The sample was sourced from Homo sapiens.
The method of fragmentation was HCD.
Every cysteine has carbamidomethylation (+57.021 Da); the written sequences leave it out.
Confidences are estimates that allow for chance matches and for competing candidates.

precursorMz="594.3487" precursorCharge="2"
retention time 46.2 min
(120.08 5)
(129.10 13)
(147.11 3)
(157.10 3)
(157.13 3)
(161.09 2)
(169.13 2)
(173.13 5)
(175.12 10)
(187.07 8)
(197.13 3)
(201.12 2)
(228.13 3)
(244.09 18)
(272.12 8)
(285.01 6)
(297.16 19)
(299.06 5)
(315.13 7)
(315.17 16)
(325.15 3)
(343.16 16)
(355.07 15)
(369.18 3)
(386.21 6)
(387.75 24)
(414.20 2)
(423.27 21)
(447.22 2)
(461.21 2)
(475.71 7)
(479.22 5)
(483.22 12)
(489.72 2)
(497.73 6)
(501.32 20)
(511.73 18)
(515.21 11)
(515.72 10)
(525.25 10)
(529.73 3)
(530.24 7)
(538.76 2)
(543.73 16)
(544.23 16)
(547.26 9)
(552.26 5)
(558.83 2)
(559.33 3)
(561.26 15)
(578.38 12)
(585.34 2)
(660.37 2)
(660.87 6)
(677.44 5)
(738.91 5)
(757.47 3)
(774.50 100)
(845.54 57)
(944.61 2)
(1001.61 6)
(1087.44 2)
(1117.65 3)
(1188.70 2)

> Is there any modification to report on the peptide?
None.

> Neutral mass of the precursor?
The expression (m/z − 1.00728) × 2 evaluates to 1186.683 Da.

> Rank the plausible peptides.
ADGVAPVFKKR
Match confidence: firm

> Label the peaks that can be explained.
F immonium = 120.08; internal GV-CO = 129.10; internal GV = 157.10; internal PV-CO = 169.13; y1 = 175.12; b2 = 187.07; internal PV = 197.13; internal GVA = 228.13; b3 = 244.09; internal DGV = 272.12; a4 = 315.17; b4-H2O = 325.15; b4 = 343.16; a5 = 386.21; y6++ = 387.75; b5 = 414.20; y7++ = 423.27; y9++ = 501.32; y10++ = 558.83; y10++ iso1 = 559.33; y4 = 578.38; prec-H2O++ = 585.34; y5 = 677.44; y6-NH3 = 757.47; y6 = 774.50; y7 = 845.54; y8 = 944.61

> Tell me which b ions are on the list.
b2, b3, b4 and b5.

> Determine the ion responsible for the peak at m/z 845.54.
m/z 845.54 represents y7, namely the last 7 residues (APVFKKR), charge 1+.